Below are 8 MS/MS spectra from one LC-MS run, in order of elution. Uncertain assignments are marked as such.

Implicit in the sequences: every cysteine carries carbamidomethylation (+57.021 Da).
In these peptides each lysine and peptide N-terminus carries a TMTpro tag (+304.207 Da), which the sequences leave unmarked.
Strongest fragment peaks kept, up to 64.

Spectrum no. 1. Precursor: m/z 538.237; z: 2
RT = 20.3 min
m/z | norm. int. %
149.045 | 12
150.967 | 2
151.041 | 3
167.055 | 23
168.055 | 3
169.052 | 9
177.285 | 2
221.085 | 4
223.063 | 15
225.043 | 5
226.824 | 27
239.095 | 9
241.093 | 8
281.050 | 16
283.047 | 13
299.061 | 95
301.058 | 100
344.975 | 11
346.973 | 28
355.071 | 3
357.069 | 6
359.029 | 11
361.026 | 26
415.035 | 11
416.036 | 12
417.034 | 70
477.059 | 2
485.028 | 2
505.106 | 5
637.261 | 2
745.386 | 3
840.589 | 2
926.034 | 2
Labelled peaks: none
Likeliest peptide: no peptide assigned

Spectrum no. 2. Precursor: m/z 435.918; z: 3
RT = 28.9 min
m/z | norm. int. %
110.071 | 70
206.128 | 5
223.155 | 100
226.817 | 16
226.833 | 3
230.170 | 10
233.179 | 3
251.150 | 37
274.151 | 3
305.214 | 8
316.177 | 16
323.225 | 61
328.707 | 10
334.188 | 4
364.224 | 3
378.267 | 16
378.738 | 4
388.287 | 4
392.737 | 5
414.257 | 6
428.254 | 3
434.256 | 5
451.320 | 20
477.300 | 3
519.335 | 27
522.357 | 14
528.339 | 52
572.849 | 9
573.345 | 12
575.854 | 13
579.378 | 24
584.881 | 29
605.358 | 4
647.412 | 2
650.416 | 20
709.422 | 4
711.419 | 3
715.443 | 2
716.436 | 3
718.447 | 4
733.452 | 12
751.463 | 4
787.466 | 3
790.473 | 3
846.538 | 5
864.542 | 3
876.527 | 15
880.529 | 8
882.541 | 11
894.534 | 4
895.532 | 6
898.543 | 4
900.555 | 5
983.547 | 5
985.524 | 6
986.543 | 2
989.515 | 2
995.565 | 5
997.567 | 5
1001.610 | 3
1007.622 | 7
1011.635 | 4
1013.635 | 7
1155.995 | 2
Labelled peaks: none
Likeliest peptide: none found

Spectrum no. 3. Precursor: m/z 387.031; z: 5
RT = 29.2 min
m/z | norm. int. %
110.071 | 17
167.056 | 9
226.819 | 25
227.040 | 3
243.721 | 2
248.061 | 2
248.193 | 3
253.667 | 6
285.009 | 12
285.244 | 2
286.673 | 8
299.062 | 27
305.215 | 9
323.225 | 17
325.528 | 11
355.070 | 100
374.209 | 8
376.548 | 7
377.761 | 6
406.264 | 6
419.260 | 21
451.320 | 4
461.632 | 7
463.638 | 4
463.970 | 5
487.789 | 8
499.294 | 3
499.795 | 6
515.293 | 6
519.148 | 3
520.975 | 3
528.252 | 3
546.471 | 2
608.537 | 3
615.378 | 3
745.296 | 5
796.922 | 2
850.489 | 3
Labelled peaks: none
Likeliest peptide: unassigned

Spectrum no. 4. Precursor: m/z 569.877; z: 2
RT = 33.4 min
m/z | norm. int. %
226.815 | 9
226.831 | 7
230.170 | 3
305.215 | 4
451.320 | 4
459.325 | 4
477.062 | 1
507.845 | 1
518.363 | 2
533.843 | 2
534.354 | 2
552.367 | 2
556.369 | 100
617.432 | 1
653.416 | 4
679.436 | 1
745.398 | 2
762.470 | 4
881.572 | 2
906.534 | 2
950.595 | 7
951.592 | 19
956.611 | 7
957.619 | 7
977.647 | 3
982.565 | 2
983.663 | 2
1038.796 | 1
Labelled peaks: none
Likeliest peptide: no confident match

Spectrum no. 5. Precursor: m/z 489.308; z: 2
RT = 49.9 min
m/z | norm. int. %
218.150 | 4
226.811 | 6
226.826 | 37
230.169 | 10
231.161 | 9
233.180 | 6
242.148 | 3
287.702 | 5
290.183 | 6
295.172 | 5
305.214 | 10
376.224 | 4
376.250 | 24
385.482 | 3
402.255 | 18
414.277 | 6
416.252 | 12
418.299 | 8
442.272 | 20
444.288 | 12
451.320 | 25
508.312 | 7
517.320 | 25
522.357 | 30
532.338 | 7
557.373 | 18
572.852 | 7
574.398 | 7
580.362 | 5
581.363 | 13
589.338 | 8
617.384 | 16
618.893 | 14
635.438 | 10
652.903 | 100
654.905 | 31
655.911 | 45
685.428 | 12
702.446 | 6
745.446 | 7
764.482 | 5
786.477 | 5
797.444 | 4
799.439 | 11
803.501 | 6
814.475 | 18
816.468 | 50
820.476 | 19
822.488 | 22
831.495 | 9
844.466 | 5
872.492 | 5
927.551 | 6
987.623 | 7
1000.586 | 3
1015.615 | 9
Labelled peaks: none
Likeliest peptide: no peptide assigned

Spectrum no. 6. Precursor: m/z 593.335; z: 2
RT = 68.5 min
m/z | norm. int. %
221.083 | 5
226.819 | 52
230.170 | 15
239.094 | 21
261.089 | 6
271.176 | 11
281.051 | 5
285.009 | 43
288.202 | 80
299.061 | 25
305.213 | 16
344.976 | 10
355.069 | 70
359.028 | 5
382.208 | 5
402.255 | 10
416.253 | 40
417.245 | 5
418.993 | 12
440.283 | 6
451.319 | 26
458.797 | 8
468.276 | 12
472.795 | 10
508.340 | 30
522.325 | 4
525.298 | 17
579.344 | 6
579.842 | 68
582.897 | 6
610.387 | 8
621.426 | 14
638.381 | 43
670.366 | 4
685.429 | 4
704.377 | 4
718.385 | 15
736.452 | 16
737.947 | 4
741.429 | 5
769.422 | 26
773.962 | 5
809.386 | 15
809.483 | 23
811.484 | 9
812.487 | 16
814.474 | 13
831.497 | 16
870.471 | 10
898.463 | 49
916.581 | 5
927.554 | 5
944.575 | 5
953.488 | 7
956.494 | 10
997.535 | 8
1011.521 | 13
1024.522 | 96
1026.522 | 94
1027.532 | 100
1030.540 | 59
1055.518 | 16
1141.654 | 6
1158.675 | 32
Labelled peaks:
- y_2 +LR, 288.202
- y_3 +E, 417.245
- y_6 +GLM, 718.385
- b_1 +Y, 468.276
- b_2 +G, 525.298
- b_3 +L, 638.381
- b_4 +M, 769.422
- b_5 +E, 898.463
- y_2-NH3, 271.176
- a_1, 440.283
- a_3, 610.387
- a_4, 741.429
- a_5, 870.471
- whole tag, 305.213
Likeliest peptide: YGLMELR, tentative, 55%; alternatively other, tentative, 45%
Another precursor seems to contribute: RLGAEIVDLGK [z=3] - y_1 451.319, y_2 508.340, y_3 621.426, y_4 736.452, b_5 831.497, b_8 1158.675

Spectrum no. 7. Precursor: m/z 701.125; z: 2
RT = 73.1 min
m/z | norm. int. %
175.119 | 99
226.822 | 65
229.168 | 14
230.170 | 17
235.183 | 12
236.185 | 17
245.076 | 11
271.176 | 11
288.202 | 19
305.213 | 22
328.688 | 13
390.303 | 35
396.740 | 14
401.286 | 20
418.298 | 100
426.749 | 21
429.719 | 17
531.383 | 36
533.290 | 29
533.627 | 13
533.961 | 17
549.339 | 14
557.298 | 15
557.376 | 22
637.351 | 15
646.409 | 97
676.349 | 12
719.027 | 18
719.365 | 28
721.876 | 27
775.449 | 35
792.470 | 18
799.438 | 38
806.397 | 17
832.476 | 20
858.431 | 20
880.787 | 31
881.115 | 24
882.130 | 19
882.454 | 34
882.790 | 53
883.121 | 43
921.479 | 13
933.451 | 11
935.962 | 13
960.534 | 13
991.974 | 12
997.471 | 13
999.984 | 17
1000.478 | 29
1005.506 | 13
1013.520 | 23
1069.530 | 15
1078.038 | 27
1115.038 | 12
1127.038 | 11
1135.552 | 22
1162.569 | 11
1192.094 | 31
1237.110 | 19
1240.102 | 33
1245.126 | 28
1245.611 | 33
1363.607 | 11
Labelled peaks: none
Likeliest peptide: not identified

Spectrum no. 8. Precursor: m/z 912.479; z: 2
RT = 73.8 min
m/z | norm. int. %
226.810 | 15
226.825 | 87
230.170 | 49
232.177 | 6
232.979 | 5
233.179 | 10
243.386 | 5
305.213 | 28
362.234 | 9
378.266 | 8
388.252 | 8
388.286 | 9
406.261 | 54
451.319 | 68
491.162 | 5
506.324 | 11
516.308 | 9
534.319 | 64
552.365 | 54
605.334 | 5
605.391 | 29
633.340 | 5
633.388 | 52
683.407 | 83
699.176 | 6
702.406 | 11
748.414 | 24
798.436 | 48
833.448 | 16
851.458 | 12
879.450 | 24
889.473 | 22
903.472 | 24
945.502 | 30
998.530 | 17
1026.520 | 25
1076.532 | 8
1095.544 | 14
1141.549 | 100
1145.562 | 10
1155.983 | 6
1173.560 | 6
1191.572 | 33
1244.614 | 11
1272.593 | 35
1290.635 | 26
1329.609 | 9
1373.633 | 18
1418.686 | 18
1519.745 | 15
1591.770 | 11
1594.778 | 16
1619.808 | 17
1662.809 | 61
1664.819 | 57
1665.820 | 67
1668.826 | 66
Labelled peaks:
- y_1 +K, 451.319
- y_2 +T, 552.365
- y_3 +M, 683.407
- y_8, 1418.686
- b_1 +T, 406.261
- b_6, 1141.549
- b_7 +M, 1272.593
- b_8 +T, 1373.633
- a_1, 378.266
- parent-H2O 2+, 903.472
- whole tag, 305.213
Likeliest peptide: TEEQYWMTK, doubtful, 35%; alternatively other, leaning, 65%

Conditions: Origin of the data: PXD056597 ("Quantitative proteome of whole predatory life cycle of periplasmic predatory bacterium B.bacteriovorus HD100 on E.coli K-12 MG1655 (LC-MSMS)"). Sample from Bdellovibrio bacteriovorus HD100. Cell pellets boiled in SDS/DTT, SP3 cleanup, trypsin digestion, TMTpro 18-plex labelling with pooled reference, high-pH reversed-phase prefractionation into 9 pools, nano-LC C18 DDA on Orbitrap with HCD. Sample conditions: strain: HD100 and K-12 MG1655; material: cell pellet; genotype: wild type; medium: Ca/HEPES buffer. The digesting enzyme was trypsin. Data acquired on Orbitrap Fusion Lumos.